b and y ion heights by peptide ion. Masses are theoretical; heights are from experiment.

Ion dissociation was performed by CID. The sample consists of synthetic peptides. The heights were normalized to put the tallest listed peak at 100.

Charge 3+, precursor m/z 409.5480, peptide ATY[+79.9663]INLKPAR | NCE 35
173.0921	5	b2
175.1190	2	y1
343.2088	18	y3
349.7190	3	y6++
471.3038	5	y4
527.7759	100	y8++
578.2997	42	y9++
643.2487	1	b5
756.3328	2	b6

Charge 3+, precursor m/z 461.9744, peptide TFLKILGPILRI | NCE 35
249.1234	16	b2
288.2030	2	y2
306.2156	21	y5++
334.7263	11	y6++
358.7389	3	b6++
362.2074	4	b3
387.2496	3	b7++
391.2683	3	y7++
401.2871	10	y3
435.7760	8	b8++
447.8104	12	y8++
492.3181	4	b9++
511.8579	13	y9++
514.3712	5	y4
568.3999	100	y10++
603.3865	2	b5
611.4239	5	y5
626.9106	4	b11++
641.9341	9	y11++
668.4454	4	y6
716.4705	5	b6
773.4920	9	b7
894.6135	1	y8

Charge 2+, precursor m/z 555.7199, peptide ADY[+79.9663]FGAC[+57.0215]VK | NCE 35
187.0713	7	b2
246.1812	9	y2
341.1731	1	y6++
406.2119	36	y3
430.1010	67	b3
462.6879	5	y7++
477.2490	26	y4
520.2014	29	y8++
534.2704	100	y5
577.1694	18	b4
634.1909	22	b5
681.3389	76	y6
705.2280	10	b6
865.2586	10	b7
924.3685	50	y7
964.3270	18	b8
1039.3955	4	y8

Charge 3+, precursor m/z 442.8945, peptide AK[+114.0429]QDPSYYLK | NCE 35
147.1128	8	y1
157.5948	5	b2++
212.1337	3	y3++
221.6241	2	b3++
260.1969	5	y2
279.1375	28	b4++
293.6654	6	y4++
314.1823	20	b2
327.6639	11	b5++
337.1814	4	y5++
371.1799	25	b6++
385.7078	100	y6++
423.2602	95	y3
442.2408	1	b3
443.2213	2	y7++
452.7116	3	b7++
507.2505	12	y8++
534.2433	24	b8++
557.2678	34	b4
586.3235	30	y4
590.7853	12	b9++
628.3195	5	y9++
654.3206	2	b5
673.3555	12	y5
741.3526	2	b6
770.4083	15	y6
885.4352	1	y7

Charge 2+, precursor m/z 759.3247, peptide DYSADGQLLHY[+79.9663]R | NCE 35
279.0975	5	b2
366.1296	6	b3
418.1486	25	y2
437.1667	7	b4
455.2208	3	y6++
483.7315	48	y7++
541.2449	52	y8++
550.7540	3	b10++
552.1936	10	b5
555.2075	66	y3
576.7635	28	y9++
609.2151	4	b6
620.2795	69	y10++
668.2916	49	y4
672.2688	5	b11++
701.8112	100	y11++
737.2737	22	b7
781.3757	40	y5
850.3577	15	b8
963.4418	9	b9
966.4557	76	y7
1081.4827	21	y8
1100.5007	20	b10
1152.5198	7	y9
1239.5518	9	y10
1343.5304	6	b11

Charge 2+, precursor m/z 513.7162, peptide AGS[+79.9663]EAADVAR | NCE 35
175.1190	9	y1
246.1561	34	y2
296.0642	7	b3
345.2245	32	y3
366.1878	2	y7++
425.1068	4	b4
449.6870	11	y8++
460.2514	67	y4
478.1977	8	y9++
496.1439	20	b5
531.2885	100	y5
567.1810	2	b6
602.3256	57	y6
682.2079	15	b7
731.3682	13	y7
781.2764	3	b8
852.3135	2	b9
898.3666	2	y8

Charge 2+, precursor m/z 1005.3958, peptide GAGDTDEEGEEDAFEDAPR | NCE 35
343.2088	22	y3
402.1619	3	b5
458.2358	16	y4
517.1889	7	b6
587.2784	36	y5
589.7516	1	y10++
646.2314	6	b7
734.3468	43	y6
747.3050	1	y13++
775.2740	14	b8
805.3839	40	y7
832.2955	3	b9
855.3423	8	y15++
920.4108	39	y8
941.3665	14	y17++
961.3381	11	b10
1049.4534	46	y9
1090.3807	10	b11
1178.4960	17	y10
1205.4077	17	b12
1235.5175	100	y11
1276.4448	12	b13
1364.5601	38	y12
1423.5132	12	b14
1493.6027	17	y13
1552.5558	7	b15
1608.6296	11	y14
1667.5828	17	b16
1709.6772	4	y15
1738.6199	9	b17

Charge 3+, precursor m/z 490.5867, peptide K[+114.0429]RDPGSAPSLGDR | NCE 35
175.1190	1	y1
322.6718	88	y6++
334.6774	3	b5++
347.1674	13	y3
358.1903	12	y7++
378.1934	7	b6++
413.7119	100	b7++
460.2514	9	y4
462.2383	6	b8++
478.7434	23	y10++
505.7543	3	b9++
514.2732	7	b3
547.2834	11	y5
562.2964	9	b10++
644.3362	62	y6
648.3206	2	b12++
668.3475	2	b5
715.3734	2	y7
755.3795	5	b6
826.4166	28	b7

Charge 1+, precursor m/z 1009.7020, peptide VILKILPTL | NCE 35
326.2438	4	b3
454.3388	10	b4
567.4229	33	b5
680.5069	100	b6
684.4655	4	y6
777.5597	5	b7
797.5495	4	y7
878.6074	10	b8

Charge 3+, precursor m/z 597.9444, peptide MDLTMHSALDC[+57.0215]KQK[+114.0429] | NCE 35
247.0747	30	b2
259.1583	1	y3++
261.1557	15	y1
339.1736	17	y4++
360.1588	13	b3
365.1566	3	b6++
389.2143	7	y2
396.6871	23	y5++
408.6726	2	b7++
444.1911	8	b8++
453.2291	19	y6++
461.2065	8	b4
488.7477	3	y7++
500.7332	7	b9++
517.3093	18	y3
532.2637	12	y8++
558.2466	25	b10++
600.7932	1	y9++
638.2620	5	b11++
666.3134	22	y10++
677.3399	45	y4
702.3094	13	b12++
716.8372	63	y11++
729.3058	5	b6
766.3387	24	b13++
773.3793	100	y12++
792.3669	40	y5
816.3379	3	b7
830.8927	99	y13++
887.3750	16	b8
905.4509	11	y6
976.4880	2	y7
1000.4590	9	b9
1063.5200	3	y8
1115.4860	8	b10

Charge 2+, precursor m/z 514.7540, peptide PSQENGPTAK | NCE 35
147.1128	2	y1
185.0921	30	b2
218.1499	16	y2
313.1506	17	b3
319.1976	5	y3
416.2504	36	y4
422.7116	17	y8++
442.1932	44	b4
466.2276	13	y9++
473.2718	65	y5
556.2361	17	b5
587.3148	92	y6
613.2576	4	b6
710.3104	1	b7
716.3574	93	y7
811.3581	5	b8
844.4159	100	y8
882.3952	10	b9
931.4479	99	y9

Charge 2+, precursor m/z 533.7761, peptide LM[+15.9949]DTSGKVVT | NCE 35
219.1339	7	y2
261.1267	11	b2
376.1537	6	b3
403.7163	1	y8++
424.7128	21	b8++
446.2973	1	y4
474.2469	100	b9++
477.2014	11	b4
503.3188	9	y5
564.2334	3	b5
590.3508	7	y6
621.2549	2	b6
691.3985	7	y7
749.3498	10	b7
806.4254	29	y8
848.4182	32	b8
947.4866	27	b9
953.4608	1	y9

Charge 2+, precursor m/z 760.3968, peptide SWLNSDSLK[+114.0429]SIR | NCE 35
274.1186	57	b2
288.2030	9	y2
375.2350	82	y3
387.2027	20	b3
466.7616	1	y7++
501.2456	15	b4
510.2776	8	y8++
567.2991	20	y9++
573.2829	2	b9++
588.2776	11	b5
616.7990	5	b10++
617.3729	61	y4
623.8411	91	y10++
673.3409	2	b11++
703.3046	64	b6
716.8808	13	y11++
730.4570	24	y5
790.3366	3	b7
817.4890	57	y6
903.4207	8	b8
932.5160	48	y7
1019.5480	70	y8
1133.5909	100	y9
1145.5586	38	b9
1232.5906	5	b10
1246.6750	35	y10
1345.6747	12	b11